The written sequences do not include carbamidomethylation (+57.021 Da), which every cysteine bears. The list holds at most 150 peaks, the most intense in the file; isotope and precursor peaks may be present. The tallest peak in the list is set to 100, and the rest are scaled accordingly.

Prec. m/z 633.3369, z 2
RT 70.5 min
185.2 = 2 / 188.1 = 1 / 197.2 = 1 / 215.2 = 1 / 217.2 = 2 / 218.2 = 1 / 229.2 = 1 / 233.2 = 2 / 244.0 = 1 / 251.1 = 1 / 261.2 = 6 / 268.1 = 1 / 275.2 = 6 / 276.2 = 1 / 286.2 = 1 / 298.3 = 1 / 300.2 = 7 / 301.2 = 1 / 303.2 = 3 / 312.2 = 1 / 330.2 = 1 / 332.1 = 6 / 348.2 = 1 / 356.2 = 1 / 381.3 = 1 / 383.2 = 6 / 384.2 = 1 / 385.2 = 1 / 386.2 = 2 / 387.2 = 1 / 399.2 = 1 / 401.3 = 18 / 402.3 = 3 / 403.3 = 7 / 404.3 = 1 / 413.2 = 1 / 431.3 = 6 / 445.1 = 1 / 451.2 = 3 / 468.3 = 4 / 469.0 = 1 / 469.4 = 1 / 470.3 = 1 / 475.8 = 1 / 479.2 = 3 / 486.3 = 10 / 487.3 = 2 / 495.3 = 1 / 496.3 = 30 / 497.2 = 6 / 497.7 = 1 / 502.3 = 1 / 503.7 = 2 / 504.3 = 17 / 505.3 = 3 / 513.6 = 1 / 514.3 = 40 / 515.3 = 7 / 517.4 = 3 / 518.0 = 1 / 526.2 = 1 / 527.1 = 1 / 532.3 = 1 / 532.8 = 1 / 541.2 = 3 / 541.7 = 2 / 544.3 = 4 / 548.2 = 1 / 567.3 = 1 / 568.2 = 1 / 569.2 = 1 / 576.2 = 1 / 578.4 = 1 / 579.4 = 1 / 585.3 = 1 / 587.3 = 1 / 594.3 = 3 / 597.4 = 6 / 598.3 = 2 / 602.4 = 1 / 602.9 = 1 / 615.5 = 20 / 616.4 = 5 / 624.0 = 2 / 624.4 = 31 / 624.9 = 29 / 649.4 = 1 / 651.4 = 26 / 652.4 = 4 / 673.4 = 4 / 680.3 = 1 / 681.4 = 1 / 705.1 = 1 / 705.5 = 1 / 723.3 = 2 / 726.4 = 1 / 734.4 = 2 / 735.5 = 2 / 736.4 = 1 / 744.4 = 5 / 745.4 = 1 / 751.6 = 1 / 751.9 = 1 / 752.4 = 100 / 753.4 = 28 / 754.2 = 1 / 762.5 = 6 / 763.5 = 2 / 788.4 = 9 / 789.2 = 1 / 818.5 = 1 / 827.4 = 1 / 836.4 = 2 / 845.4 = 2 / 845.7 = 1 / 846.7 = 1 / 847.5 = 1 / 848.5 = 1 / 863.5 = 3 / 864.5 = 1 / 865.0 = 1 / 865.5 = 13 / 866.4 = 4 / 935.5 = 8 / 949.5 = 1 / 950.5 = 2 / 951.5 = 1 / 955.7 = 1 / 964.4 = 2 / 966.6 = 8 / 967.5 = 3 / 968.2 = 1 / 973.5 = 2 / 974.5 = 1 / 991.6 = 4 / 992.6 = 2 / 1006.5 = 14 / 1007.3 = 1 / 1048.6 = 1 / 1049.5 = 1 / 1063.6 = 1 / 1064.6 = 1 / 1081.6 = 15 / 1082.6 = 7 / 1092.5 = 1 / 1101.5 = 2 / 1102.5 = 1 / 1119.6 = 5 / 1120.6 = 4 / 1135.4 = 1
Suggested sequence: ALDTITFTQGAK
Confidence in the match: 99%
Runners-up: none
PTMs: none | Formula: C56H92N14O19 | Theoretical neutral mass: 1264.6663 Da | Error: -5.6 ppm | Bonds covered: 9 of 11 | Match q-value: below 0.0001 | Observed mass: 1264.659 Da
Explained peaks:
y(3): 275.2
y(4): 403.3
y(5): 504.3
y(6): 651.4
y(7): 752.4
y(8): 865.5
y(9): 966.6
y(10): 1081.6
b(3): 300.2
b(4): 401.3
b(5): 514.3
b(6): 615.5
b(7): 762.5
b(8): 863.5
b(9): 991.6
b(11): 1119.6
b(4)-H2O: 383.2
b(5)-H2O: 496.3
b(6)-H2O: 597.4
b(7)-H2O: 744.4
b(9)-H2O: 973.5
a(5) or y(5)-H2O: 486.3
precursor-H2O 2+: 624.4
b(4)-H2O iso1: 384.2
b(4) iso1: 402.3
y(4) iso1: 404.3
b(5)-H2O iso1: 497.2
y(5) iso1: 505.3
b(5) iso1: 515.3
b(6)-H2O iso1: 598.3
b(6) iso1: 616.4
y(6) iso1: 652.4
b(7)-H2O iso1: 745.4
y(7) iso1: 753.4
b(7) iso1: 763.5
b(8) iso1: 864.5
y(8) iso1: 866.4
y(9) iso1: 967.5
b(9) iso1: 992.6
y(10) iso1: 1082.6
b(11) iso1: 1120.6

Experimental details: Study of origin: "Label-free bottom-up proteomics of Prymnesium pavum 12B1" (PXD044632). The analysed material came from Prymnesium parvum. Sample details: strain: 12B1; material: lyophilized cell pellet; extract: tryptic peptides (urea/SDS lysate). Enzyme used for proteolysis: trypsin. Fragmentation: CID; instrument: Orbitrap Fusion. Fragment m/z values are accurate only to about 0.5.